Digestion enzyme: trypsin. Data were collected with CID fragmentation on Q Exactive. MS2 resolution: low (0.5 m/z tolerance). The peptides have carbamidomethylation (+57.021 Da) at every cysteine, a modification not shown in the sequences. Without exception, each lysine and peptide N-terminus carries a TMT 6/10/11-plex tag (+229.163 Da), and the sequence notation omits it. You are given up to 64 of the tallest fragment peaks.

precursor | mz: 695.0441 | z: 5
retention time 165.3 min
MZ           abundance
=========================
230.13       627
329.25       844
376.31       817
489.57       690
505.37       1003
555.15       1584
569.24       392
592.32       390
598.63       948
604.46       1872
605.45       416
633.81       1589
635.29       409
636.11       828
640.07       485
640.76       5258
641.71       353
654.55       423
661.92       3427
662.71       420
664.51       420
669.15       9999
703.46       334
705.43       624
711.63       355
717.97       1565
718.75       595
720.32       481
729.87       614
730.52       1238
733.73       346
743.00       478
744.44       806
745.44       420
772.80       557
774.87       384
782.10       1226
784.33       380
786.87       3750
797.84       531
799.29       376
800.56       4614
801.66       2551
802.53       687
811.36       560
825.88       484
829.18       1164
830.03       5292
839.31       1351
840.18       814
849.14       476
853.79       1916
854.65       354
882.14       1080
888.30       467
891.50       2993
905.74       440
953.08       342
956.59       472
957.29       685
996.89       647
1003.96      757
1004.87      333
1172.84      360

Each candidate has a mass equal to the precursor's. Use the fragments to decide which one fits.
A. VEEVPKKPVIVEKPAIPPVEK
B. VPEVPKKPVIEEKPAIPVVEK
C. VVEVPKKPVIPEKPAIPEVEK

Result: B, VPEVPKKPVIEEKPAIPVVEK. Matched b and y ions by option: 11 for A, 26 for B and 12 for C.

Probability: 0.99
Peak annotations:
  830.03 b14+++
  800.56 y5
  891.50 b16+++
  801.66 y5 M+1
  853.79 b15+++
  604.46 y3
  555.15 b6++
  782.10 b8++
  505.37 y2
  329.25 b1
  376.31 y1
  849.14 y11++
  888.30 b10++
  905.74 y12++
  654.55 b4
  605.45 y3 M+1
  703.46 y4